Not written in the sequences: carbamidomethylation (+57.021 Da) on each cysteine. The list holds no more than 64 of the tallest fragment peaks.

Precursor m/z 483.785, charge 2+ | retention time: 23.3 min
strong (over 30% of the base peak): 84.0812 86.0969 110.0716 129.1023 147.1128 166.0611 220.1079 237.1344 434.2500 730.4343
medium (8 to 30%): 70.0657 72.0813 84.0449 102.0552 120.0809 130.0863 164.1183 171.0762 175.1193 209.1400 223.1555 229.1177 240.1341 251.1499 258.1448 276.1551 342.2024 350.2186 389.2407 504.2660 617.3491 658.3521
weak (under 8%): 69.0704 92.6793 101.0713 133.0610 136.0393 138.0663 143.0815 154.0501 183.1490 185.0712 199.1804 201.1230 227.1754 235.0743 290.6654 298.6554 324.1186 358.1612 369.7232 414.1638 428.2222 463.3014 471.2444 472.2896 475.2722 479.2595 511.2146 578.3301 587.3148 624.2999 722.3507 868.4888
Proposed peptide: VHIIN[+0.9840]LEK, probability 0.99
Modifications: deamidation on N5
Molecular formula: C44H75N11O13
Monoisotopic mass: 965.5546 Da
Intensity explained: 72%
Backbone bonds with an ion: 7 of 7
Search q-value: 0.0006
Order not fixed by the main ion series: none
Annotation:
72.0813 imm V
84.0449 imm E-H2O
84.0812 imm K-NH3
86.0969 imm L/I
102.0552 imm E
110.0716 imm H
129.1023 y1-H2O
130.0863 y1-NH3
147.1128 y1
199.1804 II-CO internal
201.1230 IN[+0.9840]-CO internal
209.1400 a2
223.1555 HI-CO internal
227.1754 II internal
229.1177 IN[+0.9840] internal
237.1344 b2
251.1499 HI internal
258.1448 y2-H2O
276.1551 y2
342.2024 IIN[+0.9840] internal
350.2186 b3
358.1612 N[+0.9840]LE internal
389.2407 y3
434.2500 y7^2+
463.3014 b4
471.2444 IN[+0.9840]LE internal
475.2722 parent-NH3^2+
479.2595 HIIN[+0.9840] internal
504.2660 y4
578.3301 b5
617.3491 y5
730.4343 y6

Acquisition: Conditions of this sample: method: data-dependent acquisition. Enzyme used for proteolysis: trypsin. Fragmentation was carried out by HCD.